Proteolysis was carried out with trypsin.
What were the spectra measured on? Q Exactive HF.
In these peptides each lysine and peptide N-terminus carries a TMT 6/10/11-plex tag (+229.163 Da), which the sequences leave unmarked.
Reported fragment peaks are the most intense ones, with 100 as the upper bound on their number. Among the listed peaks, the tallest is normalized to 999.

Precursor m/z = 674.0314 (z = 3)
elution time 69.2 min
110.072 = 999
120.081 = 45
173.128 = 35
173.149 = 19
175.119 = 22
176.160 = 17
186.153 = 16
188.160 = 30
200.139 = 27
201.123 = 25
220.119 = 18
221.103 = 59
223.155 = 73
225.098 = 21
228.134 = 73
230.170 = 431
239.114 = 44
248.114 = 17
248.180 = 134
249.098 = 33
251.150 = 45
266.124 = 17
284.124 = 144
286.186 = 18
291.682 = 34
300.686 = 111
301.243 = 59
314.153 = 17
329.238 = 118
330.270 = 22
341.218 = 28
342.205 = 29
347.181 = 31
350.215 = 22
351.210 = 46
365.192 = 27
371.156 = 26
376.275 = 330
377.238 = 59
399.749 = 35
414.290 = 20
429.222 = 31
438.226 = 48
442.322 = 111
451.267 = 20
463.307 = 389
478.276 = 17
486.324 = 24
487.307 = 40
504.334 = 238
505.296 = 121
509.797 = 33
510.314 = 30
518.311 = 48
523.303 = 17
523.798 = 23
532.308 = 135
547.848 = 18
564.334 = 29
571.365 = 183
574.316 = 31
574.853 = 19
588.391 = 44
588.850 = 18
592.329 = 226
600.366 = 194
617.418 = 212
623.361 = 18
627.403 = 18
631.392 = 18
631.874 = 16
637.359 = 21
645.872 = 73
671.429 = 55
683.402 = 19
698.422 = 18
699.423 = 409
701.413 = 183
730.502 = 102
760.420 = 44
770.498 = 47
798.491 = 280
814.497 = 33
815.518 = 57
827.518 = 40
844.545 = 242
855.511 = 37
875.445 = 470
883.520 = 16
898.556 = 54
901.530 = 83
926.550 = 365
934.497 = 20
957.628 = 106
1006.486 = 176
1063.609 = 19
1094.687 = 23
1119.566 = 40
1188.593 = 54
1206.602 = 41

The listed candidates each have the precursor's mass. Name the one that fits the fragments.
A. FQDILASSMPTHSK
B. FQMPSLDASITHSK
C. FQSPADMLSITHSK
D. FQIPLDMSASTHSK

C, i.e. FQSPADMLSITHSK. Matched b and y ions by option: 10 for A, 13 for B, 17 for C and 8 for D.

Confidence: high
Peak assignments:
imm(H)	110.07
imm(F)	120.08
internal-LS-CO	173.13
internal-LS	201.12
internal-TH-H2O	221.10
y2-H2O(2+)	223.16
internal-HS	225.10
tag ion	230.17
internal-TH	239.11
internal-PAD	284.12
y3-H2O(2+)	291.68
y3(2+)	300.69
y4-H2O(2+)	342.21
y4(2+)	351.21
internal-SPAD	371.16
y1	376.28
b1	377.24
y6(2+)	451.27
y2	463.31
b2	505.30
a3	564.33
b3-H2O	574.32
b3	592.33
y3	600.37
y4-H2O	683.40
y4	701.41
b5	760.42
y5	814.50
b6	875.45
y6-H2O	883.52
y6	901.53
b7	1006.49
b8	1119.57
b9-H2O	1188.59
b9	1206.60
Another precursor seems to contribute: VIEQVQHINLLQK (3+, m/z 674.08): b2 442.32, y2 504.33, b3 571.37, y3 617.42, b4 699.42, y4 730.50, b5 798.49, y5 844.55, b6 926.55, y6 957.63, b7 1063.61, y7 1094.69